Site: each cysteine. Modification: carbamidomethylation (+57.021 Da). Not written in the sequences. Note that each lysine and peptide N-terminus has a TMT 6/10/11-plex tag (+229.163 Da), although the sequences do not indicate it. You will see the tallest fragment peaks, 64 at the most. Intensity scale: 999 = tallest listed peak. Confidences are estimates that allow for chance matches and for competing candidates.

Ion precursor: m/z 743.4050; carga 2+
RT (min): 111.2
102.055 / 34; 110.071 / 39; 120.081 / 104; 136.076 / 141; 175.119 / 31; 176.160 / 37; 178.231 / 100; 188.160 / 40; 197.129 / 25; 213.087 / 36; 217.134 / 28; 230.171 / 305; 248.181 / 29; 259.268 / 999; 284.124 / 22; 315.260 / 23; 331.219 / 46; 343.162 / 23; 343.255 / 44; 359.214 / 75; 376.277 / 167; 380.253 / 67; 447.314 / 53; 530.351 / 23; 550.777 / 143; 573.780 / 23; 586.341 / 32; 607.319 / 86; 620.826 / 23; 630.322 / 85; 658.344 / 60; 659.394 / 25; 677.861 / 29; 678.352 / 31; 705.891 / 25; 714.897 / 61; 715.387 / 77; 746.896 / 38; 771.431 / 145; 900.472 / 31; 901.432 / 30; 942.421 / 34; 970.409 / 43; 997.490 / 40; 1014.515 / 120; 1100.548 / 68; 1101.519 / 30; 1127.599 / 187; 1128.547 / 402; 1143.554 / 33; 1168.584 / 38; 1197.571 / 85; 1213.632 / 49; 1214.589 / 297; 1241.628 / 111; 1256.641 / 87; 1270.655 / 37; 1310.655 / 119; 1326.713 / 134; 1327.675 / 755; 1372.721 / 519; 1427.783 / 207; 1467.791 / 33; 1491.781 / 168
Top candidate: ELNEVYELLL with a sodium ion in place of a proton (+21.982 Da) (unlocalised)
Probability correct: 90%
Observed mass: 1484.795 Da
Assigned peaks: 102.055 E immonium | 136.076 Y immonium | 230.171 whole tag | 331.219 a1 | 343.162 internal NEV | 359.214 b1 | 586.341 b3 | 715.387 b4 | 771.431 y6 | 900.472 y7 | 997.490 y8-17 | 1014.515 y8 | 1100.548 a7 | 1127.599 y9 | 1128.547 b7 | 1213.632 a8 | 1241.628 b8

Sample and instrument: The biological source of the sample is Bacillus subtilis PY79. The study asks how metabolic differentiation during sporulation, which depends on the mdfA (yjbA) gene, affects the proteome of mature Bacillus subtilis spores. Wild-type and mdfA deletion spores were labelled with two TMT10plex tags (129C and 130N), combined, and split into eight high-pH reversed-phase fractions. The sample: strain: PY79; material: mature spores; extract: high pH reversed-phase peptide fraction; fraction: 3. The peptides come from proteins digested with trypsin. The measurements were made on Orbitrap Fusion.